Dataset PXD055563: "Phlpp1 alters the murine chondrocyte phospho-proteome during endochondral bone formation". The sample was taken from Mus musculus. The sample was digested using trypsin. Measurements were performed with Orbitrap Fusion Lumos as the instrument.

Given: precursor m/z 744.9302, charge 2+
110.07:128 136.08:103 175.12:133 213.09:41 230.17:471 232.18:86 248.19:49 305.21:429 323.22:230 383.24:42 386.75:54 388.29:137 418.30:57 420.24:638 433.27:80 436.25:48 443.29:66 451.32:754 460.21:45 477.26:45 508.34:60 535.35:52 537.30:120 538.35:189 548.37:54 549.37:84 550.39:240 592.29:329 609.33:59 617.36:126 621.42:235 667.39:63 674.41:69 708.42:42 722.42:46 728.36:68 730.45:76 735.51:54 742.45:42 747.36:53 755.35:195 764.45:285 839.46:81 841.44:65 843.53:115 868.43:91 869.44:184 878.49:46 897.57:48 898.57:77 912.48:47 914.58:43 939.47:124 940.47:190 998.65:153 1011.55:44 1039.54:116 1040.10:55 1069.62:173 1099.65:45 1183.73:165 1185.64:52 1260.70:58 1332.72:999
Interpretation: (tmtpro)-N(deam)GDYIAVK(tmtpro) (99%)
Modifications: a TMTpro tag on the N-terminus, deamidation on N1 and a TMTpro tag on K8; Elemental formula: C55[13C]14H111N11[15N]4O20; Monoisotopic mass: 1487.8481 Da; Precursor error: -1.5 ppm; Explained intensity: 37%; Bonds covered: 7 of 7; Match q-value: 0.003; Organism: Mus musculus; Measured neutral mass: 1487.846 Da; Stretches of unproven order: none
Ion assignments: imm(Y) 136.08, intact tag 305.21, b1 420.24, y1 451.32, b2 477.26, y2 550.39, b3 592.29, y3 621.42, b4 755.35, b5 868.43, y5 897.57, b6 939.47, y7 1069.62